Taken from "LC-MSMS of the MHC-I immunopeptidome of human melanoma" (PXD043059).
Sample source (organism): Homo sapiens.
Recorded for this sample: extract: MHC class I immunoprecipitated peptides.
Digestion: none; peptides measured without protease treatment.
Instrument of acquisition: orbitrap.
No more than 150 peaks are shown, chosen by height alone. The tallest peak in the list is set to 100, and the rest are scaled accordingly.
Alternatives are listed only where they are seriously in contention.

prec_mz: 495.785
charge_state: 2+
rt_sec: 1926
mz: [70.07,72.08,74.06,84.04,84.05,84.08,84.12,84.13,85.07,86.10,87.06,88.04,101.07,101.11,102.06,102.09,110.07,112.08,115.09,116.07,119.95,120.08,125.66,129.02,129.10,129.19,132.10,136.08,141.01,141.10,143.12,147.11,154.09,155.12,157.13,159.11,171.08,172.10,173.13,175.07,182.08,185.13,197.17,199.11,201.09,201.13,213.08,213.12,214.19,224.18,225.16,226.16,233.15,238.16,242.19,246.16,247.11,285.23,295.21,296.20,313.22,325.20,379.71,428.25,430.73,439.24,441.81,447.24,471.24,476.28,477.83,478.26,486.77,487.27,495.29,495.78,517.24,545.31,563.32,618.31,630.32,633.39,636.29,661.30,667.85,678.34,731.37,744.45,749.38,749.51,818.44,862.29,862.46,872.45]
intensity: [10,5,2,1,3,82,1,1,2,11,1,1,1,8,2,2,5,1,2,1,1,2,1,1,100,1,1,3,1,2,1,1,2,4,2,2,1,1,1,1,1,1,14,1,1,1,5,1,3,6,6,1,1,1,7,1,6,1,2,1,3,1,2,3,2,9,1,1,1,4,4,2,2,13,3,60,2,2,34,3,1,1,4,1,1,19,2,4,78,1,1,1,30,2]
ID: KLADSSRTL - almost certain, 99%
Molecular formula: C41H75N13O15
Share of listed intensity explained: 61%
Bond coverage: 7 of 8
Source protein: Synemin (SYNM, O15061)
Position in protein: 1440-1448
Species: Homo sapiens
Precursor neutral mass: 989.555 Da
Peak assignments: 132.10 [y1], 233.15 [y2], 476.28 [y4], 563.32 [y5], 678.34 [y6], 749.38 [y7], 862.46 [y8], 242.19 [b2], 313.22 [b3], 428.25 [b4], 379.71 [b7++], 545.31 [y5-H2O], 731.37 [y7-H2O], 224.18 [b2-H2O], 225.16 [b2-NH3], 295.21 [b3-H2O], 296.20 [b3-NH3], 101.11 [a1], 214.19 [a2], 285.23 [a3], 486.77 [precursor-H2O++], 487.27 [precursor-NH3++], 495.78 [precursor++], 157.13 [LA-CO internal], 175.07 [SS internal], 185.13 [LA internal], 74.06 [imm(T)], 84.08 [imm(K-NH3)], 86.10 [imm(L/I)], 88.04 [imm(D)]